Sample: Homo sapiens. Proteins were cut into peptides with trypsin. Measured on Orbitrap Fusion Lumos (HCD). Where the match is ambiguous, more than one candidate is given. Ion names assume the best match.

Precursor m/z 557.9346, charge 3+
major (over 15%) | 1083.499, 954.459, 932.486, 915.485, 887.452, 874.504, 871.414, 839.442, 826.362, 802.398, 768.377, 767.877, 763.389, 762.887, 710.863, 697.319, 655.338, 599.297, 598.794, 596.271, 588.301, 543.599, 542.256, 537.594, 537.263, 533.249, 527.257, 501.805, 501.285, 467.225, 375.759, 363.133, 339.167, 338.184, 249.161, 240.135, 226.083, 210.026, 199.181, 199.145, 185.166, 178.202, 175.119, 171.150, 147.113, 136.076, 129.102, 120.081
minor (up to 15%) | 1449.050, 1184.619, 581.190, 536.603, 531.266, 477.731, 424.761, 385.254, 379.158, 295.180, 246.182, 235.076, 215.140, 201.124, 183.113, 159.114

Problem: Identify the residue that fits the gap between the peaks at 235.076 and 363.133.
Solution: Delta = 128.057; match: glutamine (Q) (residue mass 128.059).

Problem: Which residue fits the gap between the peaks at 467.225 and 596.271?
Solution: Here the gap is 129.046, a match for glutamate (E) with its residue mass of 129.043.

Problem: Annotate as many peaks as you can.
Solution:
y1: 175.119
y2: 338.184
y3: 467.225
y4: 596.271
y5: 697.319
y6: 826.362
y7: 954.459
y7++: 477.731
y8: 1083.499
y8++: 542.256
y9++: 598.794
y10++: 655.338
y12++: 762.887
b2: 235.076
b3: 363.133
y8-H2O++: 533.249
precursor-CH4SO+++: 536.603
Imm-Y: 136.076
y9++ isotope: 599.297
y12++ isotope: 763.389

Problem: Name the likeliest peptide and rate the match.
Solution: {"M[+15.9949]SQLIEKETEEYR": "almost certain, 99%"}

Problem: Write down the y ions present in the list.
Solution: y1, y2, y3, y4, y5, y6, y7, y8, y9, y10 and y12.

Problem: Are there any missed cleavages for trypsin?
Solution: n = 1; after K7.